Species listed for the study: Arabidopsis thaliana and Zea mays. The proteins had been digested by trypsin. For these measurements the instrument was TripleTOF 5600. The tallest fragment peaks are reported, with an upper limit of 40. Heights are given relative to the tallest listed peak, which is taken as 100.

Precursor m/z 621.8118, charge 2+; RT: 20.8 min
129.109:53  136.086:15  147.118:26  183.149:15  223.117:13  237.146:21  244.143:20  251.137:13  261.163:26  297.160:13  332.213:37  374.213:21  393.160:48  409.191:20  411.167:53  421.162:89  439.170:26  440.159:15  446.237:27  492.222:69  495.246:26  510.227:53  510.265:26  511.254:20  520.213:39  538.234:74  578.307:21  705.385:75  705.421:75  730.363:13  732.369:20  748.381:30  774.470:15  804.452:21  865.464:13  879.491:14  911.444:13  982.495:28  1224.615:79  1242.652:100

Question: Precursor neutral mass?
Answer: It comes to 1241.609 Da, via (m/z − 1.00728) × 2.

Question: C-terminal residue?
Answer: K, lysine.

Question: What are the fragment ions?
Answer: 147.118 (y1+), 261.163 (y2+), 332.213 (y3+), 495.246 (y4+), 705.385 (y6+), 804.452 (y7+), 439.170 (b4+), 538.234 (b5+), 748.381 (b7+), 911.444 (b8+), 982.495 (b9+), 244.143 (y2-NH3+), 421.162 (b4-H2O+), 520.213 (b5-H2O+), 730.363 (b7-H2O+), 411.167 (a4+), 1242.652 (parent+), 374.213 (int PLY), 409.191 (int GDHV)

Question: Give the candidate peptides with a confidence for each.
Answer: EGDHVPLYANK (confident)

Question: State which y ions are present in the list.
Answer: y1, y2, y3, y4, y6 and y7.